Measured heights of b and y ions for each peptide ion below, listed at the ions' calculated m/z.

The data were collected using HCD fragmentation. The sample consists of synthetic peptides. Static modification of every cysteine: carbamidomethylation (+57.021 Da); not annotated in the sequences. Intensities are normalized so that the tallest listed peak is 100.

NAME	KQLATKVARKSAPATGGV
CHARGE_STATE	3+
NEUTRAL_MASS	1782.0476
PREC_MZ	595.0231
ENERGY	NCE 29
118.086 / 22.1 = y1; 175.108 / 28.6 = y2; 232.129 / 18.2 = y3; 257.161 / 6.5 = b2; 333.177 / 18.2 = y4
370.245 / 3.9 = b3; 385.250 / 1.3 = b7^2; 441.282 / 2.6 = b4; 501.267 / 20.8 = y6; 542.330 / 2.6 = b5
562.867 / 3.9 = b10^2; 572.304 / 5.2 = y7; 606.383 / 6.5 = b11^2; 641.901 / 33.8 = b12^2; 670.425 / 3.9 = b6
671.894 / 5.2 = y14^2; 690.428 / 6.5 = b13^2; 707.412 / 18.2 = y15^2; 725.946 / 62.4 = b14^2; 763.954 / 79.2 = y16^2
776.470 / 49.3 = b15^2; 804.981 / 45.5 = b16^2; 827.984 / 100.0 = y17^2; 833.492 / 55.9 = b17^2

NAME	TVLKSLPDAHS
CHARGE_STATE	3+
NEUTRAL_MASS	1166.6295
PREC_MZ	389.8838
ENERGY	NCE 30
106.050 / 13.0 = y1; 201.123 / 45.0 = b2; 243.109 / 52.0 = y2; 263.616 / 43.0 = y5^2; 314.146 / 38.0 = y3
314.207 / 4.0 = b3; 427.722 / 23.0 = y8^2; 429.173 / 24.0 = y4; 442.302 / 9.0 = b4; 484.264 / 10.0 = y9^2
526.226 / 100.0 = y5; 529.334 / 13.0 = b5; 533.798 / 2.0 = y10^2; 639.310 / 13.0 = y6; 642.419 / 3.0 = b6
726.342 / 49.0 = y7; 854.437 / 9.0 = y8

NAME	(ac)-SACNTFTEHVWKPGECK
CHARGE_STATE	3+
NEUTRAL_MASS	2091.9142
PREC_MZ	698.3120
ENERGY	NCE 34
147.113 / 6.0 = y1; 201.087 / 6.0 = b2; 295.634 / 2.0 = y5^2; 307.143 / 27.0 = y2; 361.118 / 3.0 = b3
436.186 / 3.0 = y3; 493.208 / 7.0 = y4; 570.785 / 11.0 = y9^2; 576.208 / 2.0 = b5; 590.260 / 100.0 = y5
635.306 / 4.0 = y10^2; 685.830 / 15.0 = y11^2; 718.355 / 21.0 = y6; 759.364 / 19.0 = y12^2; 809.888 / 10.0 = y13^2
829.375 / 7.0 = b14^2; 866.909 / 24.0 = y14^2; 904.435 / 30.0 = y7; 946.925 / 10.0 = y15^2; 973.912 / 2.0 = b16^2
982.443 / 3.0 = y16^2; 1003.503 / 14.0 = y8; 1140.562 / 8.0 = y9; 1269.604 / 3.0 = y10; 1370.652 / 2.0 = y11

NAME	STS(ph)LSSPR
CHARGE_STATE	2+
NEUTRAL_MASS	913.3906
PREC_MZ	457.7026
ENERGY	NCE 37
175.119 / 13.0 = y1; 189.087 / 13.0 = b2; 272.172 / 22.0 = y2; 356.085 / 1.0 = b3; 359.204 / 23.0 = y3
446.236 / 100.0 = y4; 559.320 / 30.0 = y5; 726.318 / 2.0 = y6

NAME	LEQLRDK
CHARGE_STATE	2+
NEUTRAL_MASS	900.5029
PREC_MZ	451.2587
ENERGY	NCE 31
147.113 / 22.0 = y1; 243.134 / 32.0 = b2; 262.140 / 5.0 = y2; 320.692 / 1.0 = b5^2; 330.195 / 16.0 = y5^2
371.193 / 7.0 = b3; 394.717 / 28.0 = y6^2; 418.241 / 12.0 = y3; 531.325 / 27.0 = y4; 659.383 / 100.0 = y5
755.405 / 14.0 = b6; 788.426 / 60.0 = y6

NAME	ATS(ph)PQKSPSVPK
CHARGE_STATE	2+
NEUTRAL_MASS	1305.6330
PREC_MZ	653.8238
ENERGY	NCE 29
147.113 / 5.0 = y1; 173.092 / 1.0 = b2; 244.166 / 100.0 = y2; 340.090 / 5.0 = b3; 343.234 / 3.0 = y3
484.282 / 51.0 = y9^2; 527.319 / 9.0 = y5; 565.202 / 3.0 = b5; 567.781 / 5.0 = y10^2; 614.351 / 17.0 = y6
618.305 / 2.0 = y11^2; 693.297 / 7.0 = b6; 742.446 / 9.0 = y7; 780.329 / 5.0 = b7; 870.504 / 1.0 = y8
964.414 / 3.0 = b9; 967.557 / 20.0 = y9; 1063.482 / 25.0 = b10

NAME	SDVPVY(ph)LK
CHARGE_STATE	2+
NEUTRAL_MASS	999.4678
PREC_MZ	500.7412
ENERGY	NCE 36
147.113 / 10.0 = y1; 203.066 / 40.0 = b2; 260.197 / 6.0 = y2; 302.135 / 3.0 = b3; 350.177 / 37.0 = y5^2
503.227 / 50.0 = y3; 602.295 / 27.0 = y4; 699.348 / 100.0 = y5; 798.416 / 4.0 = y6

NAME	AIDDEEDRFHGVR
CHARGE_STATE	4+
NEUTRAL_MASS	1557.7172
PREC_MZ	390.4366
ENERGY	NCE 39
175.119 / 95.0 = y1; 185.128 / 10.0 = b2; 234.638 / 27.0 = y4^2; 257.817 / 3.0 = y6^3; 274.187 / 12.0 = y2
308.172 / 8.0 = y5^2; 331.209 / 100.0 = y3; 386.222 / 60.0 = y6^2; 443.736 / 47.0 = y7^2; 468.268 / 54.0 = y4
508.257 / 44.0 = y8^2; 572.778 / 34.0 = y9^2; 615.336 / 41.0 = y5; 630.292 / 16.0 = y10^2; 687.805 / 12.0 = y11^2

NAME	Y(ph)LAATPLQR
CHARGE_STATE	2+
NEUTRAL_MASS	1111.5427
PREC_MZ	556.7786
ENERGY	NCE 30
175.119 / 9.0 = y1; 257.161 / 2.0 = y4^2; 303.178 / 4.0 = y2; 307.685 / 3.0 = y5^2; 357.121 / 59.0 = b2
416.262 / 2.0 = y3; 428.158 / 32.0 = b3; 499.195 / 4.0 = b4; 513.314 / 76.0 = y4; 600.243 / 4.0 = b5
614.362 / 52.0 = y5; 685.399 / 62.0 = y6; 756.436 / 100.0 = y7; 869.520 / 2.0 = y8

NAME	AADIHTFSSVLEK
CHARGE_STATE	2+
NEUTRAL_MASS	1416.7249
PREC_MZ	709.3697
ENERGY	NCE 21
143.081 / 2.0 = b2; 147.113 / 16.0 = y1; 258.108 / 26.0 = b3; 276.155 / 16.0 = y2; 371.193 / 22.0 = b4
389.239 / 11.0 = y3; 488.308 / 3.0 = y4; 508.251 / 52.0 = b5; 524.277 / 75.0 = y9^2; 575.340 / 5.0 = y5
580.819 / 100.0 = y10^2; 609.299 / 28.0 = b6; 636.317 / 5.0 = b12^2; 638.333 / 47.0 = y11^2; 662.372 / 16.0 = y6
673.851 / 8.0 = y12^2; 756.367 / 11.0 = b7; 809.440 / 31.0 = y7; 843.400 / 6.0 = b8; 910.488 / 70.0 = y8
930.432 / 4.0 = b9; 1029.500 / 12.0 = b10; 1047.547 / 70.0 = y9; 1142.584 / 15.0 = b11; 1160.631 / 5.0 = y10
1271.627 / 24.0 = b12

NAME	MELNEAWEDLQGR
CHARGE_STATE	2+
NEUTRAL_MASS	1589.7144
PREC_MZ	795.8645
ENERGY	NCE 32
175.119 / 20.0 = y1; 232.140 / 24.0 = y2; 261.090 / 100.0 = b2; 360.199 / 17.0 = y3; 374.174 / 18.0 = b3
473.283 / 42.0 = y4; 488.217 / 5.0 = b4; 588.310 / 39.0 = y5; 617.260 / 6.0 = b5; 688.297 / 3.0 = b6
717.353 / 60.0 = y6; 903.432 / 98.0 = y7; 974.469 / 86.0 = y8; 1103.512 / 33.0 = y9; 1217.555 / 42.0 = y10
1330.639 / 23.0 = y11

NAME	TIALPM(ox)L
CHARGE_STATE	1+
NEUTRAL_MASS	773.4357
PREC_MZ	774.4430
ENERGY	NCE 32
215.139 / 13.0 = b2; 279.137 / 9.0 = y2; 286.176 / 26.0 = b3; 376.190 / 100.0 = y3; 399.260 / 1.0 = b4
489.274 / 5.0 = y4

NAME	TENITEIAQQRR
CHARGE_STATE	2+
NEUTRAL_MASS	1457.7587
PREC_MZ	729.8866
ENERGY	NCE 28
175.119 / 33.3 = y1; 231.098 / 20.8 = b2; 345.140 / 41.7 = b3; 386.233 / 25.0 = y6^2; 458.225 / 16.7 = b4
501.278 / 4.2 = y8^2; 557.820 / 8.3 = y9^2; 559.272 / 8.3 = b5; 614.841 / 100.0 = y10^2; 658.374 / 8.3 = y5
679.363 / 8.3 = y11^2; 688.315 / 12.5 = b6; 771.458 / 20.8 = y6; 801.399 / 4.2 = b7; 1001.549 / 12.5 = y8
1284.654 / 16.7 = b11

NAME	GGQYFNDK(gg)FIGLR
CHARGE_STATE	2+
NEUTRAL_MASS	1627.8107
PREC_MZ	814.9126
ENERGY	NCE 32
115.050 / 17.0 = b2; 175.119 / 23.0 = y1; 243.109 / 66.0 = b3; 288.203 / 6.0 = y2; 345.224 / 63.0 = y3
406.172 / 11.0 = b4; 458.309 / 26.0 = y4; 553.241 / 7.0 = b5; 605.377 / 31.0 = y5; 612.330 / 10.0 = y9^2
693.862 / 10.0 = y10^2; 757.891 / 8.0 = y11^2; 847.515 / 41.0 = y6; 962.542 / 42.0 = y7; 1076.585 / 100.0 = y8
1223.653 / 91.0 = y9; 1386.716 / 34.0 = y10